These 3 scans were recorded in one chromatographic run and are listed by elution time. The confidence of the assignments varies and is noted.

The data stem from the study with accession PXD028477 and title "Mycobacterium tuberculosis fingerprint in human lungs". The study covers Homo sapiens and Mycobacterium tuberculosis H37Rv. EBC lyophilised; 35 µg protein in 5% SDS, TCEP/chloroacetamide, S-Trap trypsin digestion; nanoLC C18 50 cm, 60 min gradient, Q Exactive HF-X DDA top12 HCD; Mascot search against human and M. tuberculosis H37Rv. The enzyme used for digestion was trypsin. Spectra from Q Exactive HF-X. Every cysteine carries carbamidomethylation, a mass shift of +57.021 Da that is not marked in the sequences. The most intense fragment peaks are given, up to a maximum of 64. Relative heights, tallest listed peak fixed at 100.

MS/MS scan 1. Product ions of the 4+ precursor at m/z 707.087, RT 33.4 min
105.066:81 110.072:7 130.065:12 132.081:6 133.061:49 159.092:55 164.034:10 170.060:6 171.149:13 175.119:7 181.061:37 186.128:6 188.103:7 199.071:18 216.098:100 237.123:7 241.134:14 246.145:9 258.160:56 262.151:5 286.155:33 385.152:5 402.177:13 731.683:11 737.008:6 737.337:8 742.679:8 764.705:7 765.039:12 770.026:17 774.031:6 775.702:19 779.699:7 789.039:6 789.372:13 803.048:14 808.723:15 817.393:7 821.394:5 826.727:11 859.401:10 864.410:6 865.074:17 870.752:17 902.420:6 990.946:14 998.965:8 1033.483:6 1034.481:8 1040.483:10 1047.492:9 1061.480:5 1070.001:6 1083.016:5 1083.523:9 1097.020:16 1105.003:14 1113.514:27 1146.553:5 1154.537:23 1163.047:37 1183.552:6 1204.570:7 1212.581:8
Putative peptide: no peptide assigned

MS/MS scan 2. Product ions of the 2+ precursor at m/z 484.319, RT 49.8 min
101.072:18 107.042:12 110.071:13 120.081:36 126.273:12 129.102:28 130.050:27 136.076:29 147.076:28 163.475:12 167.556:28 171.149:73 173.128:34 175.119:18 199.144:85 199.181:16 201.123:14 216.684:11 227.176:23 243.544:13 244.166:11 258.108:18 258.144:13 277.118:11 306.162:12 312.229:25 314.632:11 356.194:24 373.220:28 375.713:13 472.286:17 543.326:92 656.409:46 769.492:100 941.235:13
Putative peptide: VVLLGIPTR
Match confidence: 90%
Protein: Bifunctional protein PyrR (pyrR, P9WHK3)
Protein's organism: Mycobacterium tuberculosis
Order not fixed by the main ion series: G5-I6, P7-T8
Marked peaks:
171.149	a2
175.119	y1
199.144	b2
199.181	internal-LL-CO
227.176	internal-LL
312.229	b3
356.194	y3-NH3
373.220	y3
543.326	y5
656.409	y6
769.492	y7

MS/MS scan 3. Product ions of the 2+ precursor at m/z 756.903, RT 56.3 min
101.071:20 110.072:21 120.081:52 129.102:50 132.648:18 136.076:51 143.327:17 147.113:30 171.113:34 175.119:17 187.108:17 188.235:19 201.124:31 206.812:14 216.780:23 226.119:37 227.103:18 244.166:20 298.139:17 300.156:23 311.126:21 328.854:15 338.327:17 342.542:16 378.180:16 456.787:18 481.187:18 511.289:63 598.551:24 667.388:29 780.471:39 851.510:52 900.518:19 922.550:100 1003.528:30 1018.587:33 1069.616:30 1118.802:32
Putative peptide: unidentified